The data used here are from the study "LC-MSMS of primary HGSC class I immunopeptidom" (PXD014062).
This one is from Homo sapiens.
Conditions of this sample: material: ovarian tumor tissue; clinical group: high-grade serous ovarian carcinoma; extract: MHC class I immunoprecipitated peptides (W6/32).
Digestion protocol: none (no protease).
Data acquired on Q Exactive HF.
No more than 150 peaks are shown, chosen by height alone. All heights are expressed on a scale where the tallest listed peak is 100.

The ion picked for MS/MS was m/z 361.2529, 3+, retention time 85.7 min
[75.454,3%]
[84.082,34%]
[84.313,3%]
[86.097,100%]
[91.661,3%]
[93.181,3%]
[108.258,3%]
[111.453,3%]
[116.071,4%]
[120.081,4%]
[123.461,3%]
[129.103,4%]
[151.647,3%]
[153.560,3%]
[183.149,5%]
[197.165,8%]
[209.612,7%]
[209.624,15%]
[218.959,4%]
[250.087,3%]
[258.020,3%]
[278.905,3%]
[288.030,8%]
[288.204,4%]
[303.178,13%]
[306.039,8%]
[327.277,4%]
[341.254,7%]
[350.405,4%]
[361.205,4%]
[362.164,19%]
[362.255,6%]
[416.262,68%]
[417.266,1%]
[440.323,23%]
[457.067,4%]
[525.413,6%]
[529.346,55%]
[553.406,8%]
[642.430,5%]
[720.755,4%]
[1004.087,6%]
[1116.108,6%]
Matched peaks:
imm. K-NH3 84.082
imm. L/I 86.097
y2 288.204
b3 341.254
y3 416.262
y3 13C 417.266
b4 440.323
a5 525.413
y4 529.346
b5 553.406
y5 642.430
Top hit: KIVVLLQRL
Assignment confidence: confident, 99%
Theoretical neutral mass: 1080.7383 Da
Precursor error: -1.3 ppm
Bond coverage: 5 of 8
Source protein: Proteasome activator complex subunit 1 (PSME1, Q06323)
Organism: Homo sapiens
Neutral mass: 1080.737 Da